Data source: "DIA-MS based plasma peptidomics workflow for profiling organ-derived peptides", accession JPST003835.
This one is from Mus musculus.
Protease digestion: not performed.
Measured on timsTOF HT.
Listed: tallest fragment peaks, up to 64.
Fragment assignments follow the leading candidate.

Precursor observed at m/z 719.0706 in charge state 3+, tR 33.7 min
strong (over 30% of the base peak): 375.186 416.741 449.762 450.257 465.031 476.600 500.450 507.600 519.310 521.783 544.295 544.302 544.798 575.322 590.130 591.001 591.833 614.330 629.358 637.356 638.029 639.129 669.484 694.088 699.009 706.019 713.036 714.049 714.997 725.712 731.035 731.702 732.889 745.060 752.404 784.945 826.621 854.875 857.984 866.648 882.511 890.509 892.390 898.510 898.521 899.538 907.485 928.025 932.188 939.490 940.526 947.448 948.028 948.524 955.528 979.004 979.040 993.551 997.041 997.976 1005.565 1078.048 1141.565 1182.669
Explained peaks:
y8	898.510
y8 2+	449.762
y9	955.528
y11	1182.669
y11 2+	591.833
y16 2+	890.509
y17 2+	948.028
b9 2+	544.295
b11 2+	629.358
b14 2+	784.945
y17 2+ iso1	948.524
Shortlist: {"FIDQTRVLNLGPITRQGVQ": "strong, 90%"}
Modifications: none | Chemical formula: C95H159N29O28 | Monoisotopic mass: 2154.1909 Da | Precursor error: -0.4 ppm | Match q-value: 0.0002 | Source protein: Uromodulin (Umod, Q91X17) | Precursor neutral mass: 2154.190 Da | Order taken from the database: F1-I2, Q4-L8, P12-T14, R15-Q19